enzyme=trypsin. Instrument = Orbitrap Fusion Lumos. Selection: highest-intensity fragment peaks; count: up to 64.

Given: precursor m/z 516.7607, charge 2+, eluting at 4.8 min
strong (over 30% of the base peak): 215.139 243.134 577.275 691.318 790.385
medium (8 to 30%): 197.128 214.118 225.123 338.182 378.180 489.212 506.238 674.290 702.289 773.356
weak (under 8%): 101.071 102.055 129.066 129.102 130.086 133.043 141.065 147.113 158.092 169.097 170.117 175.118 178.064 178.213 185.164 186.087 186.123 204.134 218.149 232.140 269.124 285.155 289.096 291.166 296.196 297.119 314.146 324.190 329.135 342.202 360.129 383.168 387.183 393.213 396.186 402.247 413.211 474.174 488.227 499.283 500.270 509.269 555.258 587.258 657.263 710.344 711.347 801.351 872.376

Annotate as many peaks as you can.
147.113: y1+
218.149: y2+
378.180: y3+
506.238: y4+
577.275: y5+
691.318: y6+
790.385: y7+
243.134: b2+
342.202: b3+
129.102: y1-H2O+
130.086: y1-NH3+
488.227: y4-H2O+
489.212: y4-NH3+
674.290: y6-NH3+
773.356: y7-NH3+
387.183: y7-NH3++
225.123: b2-H2O+
324.190: b3-H2O+
509.269: b5-H2O+
102.055: a1+
215.139: a2+
158.092: int. NA-CO
186.087: int. NA
186.123: int. VN-CO
214.118: int. VN
285.155: int. VNA
289.096: int. QC[Carbamidomethyl]
314.146: int. NAQ
413.211: int. VNAQ
474.174: int. NAQC[Carbamidomethyl]
101.071: imm. Q
133.043: imm. C(cam)

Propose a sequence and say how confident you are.
1. ELVNAQC[Carbamidomethyl]AK, 0.99